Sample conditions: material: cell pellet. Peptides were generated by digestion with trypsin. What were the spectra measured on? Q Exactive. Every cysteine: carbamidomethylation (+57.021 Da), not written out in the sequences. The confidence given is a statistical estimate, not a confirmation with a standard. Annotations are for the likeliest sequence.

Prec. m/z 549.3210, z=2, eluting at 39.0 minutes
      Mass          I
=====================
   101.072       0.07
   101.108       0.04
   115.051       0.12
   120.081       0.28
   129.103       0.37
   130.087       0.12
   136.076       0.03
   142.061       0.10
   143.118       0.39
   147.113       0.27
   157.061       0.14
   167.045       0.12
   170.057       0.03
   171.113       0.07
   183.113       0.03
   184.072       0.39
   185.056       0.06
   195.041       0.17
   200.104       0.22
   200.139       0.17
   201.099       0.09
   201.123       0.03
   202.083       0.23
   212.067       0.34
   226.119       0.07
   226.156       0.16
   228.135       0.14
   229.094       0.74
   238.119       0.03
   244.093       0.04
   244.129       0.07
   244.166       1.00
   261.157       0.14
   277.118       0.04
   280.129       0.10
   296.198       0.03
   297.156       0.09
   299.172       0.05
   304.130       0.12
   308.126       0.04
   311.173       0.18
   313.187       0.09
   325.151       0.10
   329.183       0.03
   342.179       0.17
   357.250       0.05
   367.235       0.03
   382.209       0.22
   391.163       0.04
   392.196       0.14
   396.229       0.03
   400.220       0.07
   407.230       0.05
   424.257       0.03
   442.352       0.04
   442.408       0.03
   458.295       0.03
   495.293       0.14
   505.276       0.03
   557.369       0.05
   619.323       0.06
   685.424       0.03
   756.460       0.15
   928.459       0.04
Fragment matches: y1 at 147.113, y2 at 244.166, y3 at 357.250, y4 at 458.295, y5 at 557.369, y6 at 685.424, y7 at 756.460, b2 at 229.094, b3 at 342.179, y1-H2O at 129.103, y1-NH3 at 130.087, y2-H2O at 226.156, b2-NH3 at 212.067, b3-NH3 at 325.151, a2 at 201.099, int NIA at 299.172, int QVT-H2O at 311.173, int IAQ at 313.187, int QVT at 329.183, int AQVT at 400.220, Q immonium at 101.072, K immonium at 101.108
Likeliest peptide: NNIAQVTIPK
How sure: 99%
Competing matches: n/a
Calculated mass: 1096.6241 Da
Mass error: +3.1 ppm
Backbone bonds with an ion: 8 of 9
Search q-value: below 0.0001
Source protein: Leucine-rich repeat domain-containing protein (FUT82_03380, A0A0B7GWD2)
Measured neutral mass: 1096.627 Da